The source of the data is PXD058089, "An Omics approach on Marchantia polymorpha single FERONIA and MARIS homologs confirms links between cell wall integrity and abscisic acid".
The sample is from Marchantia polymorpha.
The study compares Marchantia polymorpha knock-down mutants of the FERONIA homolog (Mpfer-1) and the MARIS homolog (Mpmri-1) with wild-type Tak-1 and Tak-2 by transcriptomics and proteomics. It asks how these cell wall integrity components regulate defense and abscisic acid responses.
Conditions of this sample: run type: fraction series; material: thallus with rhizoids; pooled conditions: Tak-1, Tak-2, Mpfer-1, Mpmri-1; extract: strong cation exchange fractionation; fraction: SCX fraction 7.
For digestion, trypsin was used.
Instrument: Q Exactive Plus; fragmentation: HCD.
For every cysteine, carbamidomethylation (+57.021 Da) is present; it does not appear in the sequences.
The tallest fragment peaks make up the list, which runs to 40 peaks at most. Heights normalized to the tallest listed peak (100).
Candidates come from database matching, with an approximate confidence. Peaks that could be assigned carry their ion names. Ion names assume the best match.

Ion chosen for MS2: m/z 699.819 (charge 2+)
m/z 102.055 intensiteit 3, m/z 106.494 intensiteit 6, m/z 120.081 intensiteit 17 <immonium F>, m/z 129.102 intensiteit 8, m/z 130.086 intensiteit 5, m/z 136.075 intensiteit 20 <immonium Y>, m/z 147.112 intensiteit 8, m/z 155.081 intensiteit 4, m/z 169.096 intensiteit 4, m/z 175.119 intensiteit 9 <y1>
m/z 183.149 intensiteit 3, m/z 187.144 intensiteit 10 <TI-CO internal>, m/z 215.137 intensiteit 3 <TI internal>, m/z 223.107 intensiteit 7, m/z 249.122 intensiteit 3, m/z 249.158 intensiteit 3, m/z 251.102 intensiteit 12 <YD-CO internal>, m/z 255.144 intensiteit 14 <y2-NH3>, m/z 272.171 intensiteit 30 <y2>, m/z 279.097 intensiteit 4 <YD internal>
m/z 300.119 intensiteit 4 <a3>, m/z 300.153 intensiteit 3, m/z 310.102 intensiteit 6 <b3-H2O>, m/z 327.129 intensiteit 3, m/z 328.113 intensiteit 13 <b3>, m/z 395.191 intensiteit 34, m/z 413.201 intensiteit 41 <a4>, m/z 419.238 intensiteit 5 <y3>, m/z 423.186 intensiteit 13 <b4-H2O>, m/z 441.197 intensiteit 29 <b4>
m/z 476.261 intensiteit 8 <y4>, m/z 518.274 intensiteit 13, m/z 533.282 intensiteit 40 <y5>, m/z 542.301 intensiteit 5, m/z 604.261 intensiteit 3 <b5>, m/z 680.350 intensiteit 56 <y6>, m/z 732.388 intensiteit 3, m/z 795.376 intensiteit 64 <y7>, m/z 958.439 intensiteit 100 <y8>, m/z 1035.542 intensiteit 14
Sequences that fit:
#1 [Gln->pyro-Glu]-QDTIYDFGGFPR, 0.99
Calculated monoisotopic mass: 1397.6252 Da
Cleavages seen: 9 of 11
Protein: Extradiol ring-cleavage dioxygenase class III enzyme subunit B domain-containing protein (AXG93_4273s1240, A0A176VEQ1)
Protein positions: 65-76
Measured neutral mass: 1397.623 Da